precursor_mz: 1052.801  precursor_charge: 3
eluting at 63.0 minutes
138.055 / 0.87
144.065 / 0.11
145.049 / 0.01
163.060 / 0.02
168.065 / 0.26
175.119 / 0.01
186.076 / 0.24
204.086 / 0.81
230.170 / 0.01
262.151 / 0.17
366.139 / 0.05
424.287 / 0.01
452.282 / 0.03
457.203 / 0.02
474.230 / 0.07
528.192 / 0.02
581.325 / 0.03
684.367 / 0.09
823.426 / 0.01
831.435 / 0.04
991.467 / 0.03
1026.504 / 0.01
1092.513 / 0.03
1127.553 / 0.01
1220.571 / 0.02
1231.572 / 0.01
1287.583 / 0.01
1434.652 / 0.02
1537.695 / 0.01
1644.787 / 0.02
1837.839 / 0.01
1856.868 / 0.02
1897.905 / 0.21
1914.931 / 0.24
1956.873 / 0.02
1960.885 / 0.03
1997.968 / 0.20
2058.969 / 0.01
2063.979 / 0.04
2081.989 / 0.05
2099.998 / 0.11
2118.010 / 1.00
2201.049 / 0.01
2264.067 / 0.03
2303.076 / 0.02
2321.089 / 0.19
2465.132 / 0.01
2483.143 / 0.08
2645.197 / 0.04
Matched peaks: Y1+ at 2118.010, HexNAc fragment oxonium at 138.055, HexNAc oxonium at 204.086, HexNAc-2H2O oxonium at 168.065, Y0+ at 1914.931, HexNAc-H2O oxonium at 186.076, Y2+ at 2321.089, y(2)+ at 262.151, HexNAc fragment oxonium at 144.065, y(6)+ at 684.367, Y3+ at 2483.143, y(4)+ at 474.230, HexHexNAc oxonium at 366.139, Y4+ at 2645.197, y(7)+ at 831.435, Y1+Fuc+ at 2264.067, b(1)+ at 452.282, b(2)+ at 581.325, y(9)+ at 1092.513, y(8)+ at 991.467, Hex2HexNAc oxonium at 528.192, y(4)-NH3+ at 457.203, y(10)+ at 1220.571, y(1)+ at 175.119, b(7)+ at 1231.572, b(4)+ at 823.426, a(1)+ at 424.287
Plausible peptides:
1. [+304.2071]-FEN[+1241.4545]QTC[+57.0215]FPLPDSR (confidence 90%)
Modifications: a TMTpro tag on the N-terminus, an N-glycan of composition HexNAc3Hex3Fuc1 on N3 and carbamidomethylation on C6; Chemical formula: C126[13C]7H207N23[15N]2O60S; Theoretical neutral mass: 3155.3811 Da; Matched intensity: 84%; Cleavages seen: 10 of 12; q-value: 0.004; Source protein: Versican core protein (Fragments) (Vcan, Q9ERB4); Species: Rattus norvegicus; Residues the ladder does not order: P8-L9, P10-D11

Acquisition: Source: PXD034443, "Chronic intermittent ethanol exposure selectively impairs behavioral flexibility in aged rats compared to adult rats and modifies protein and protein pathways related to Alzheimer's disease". This one is from Rattus norvegicus. Experimental condition: material: hippocampus; time: aged (70 weeks old at start); tmt mix: ethanol gavage and water gavage rats; fraction: 20. Proteins were cut into peptides with trypsin. The instrument was Q Exactive HF.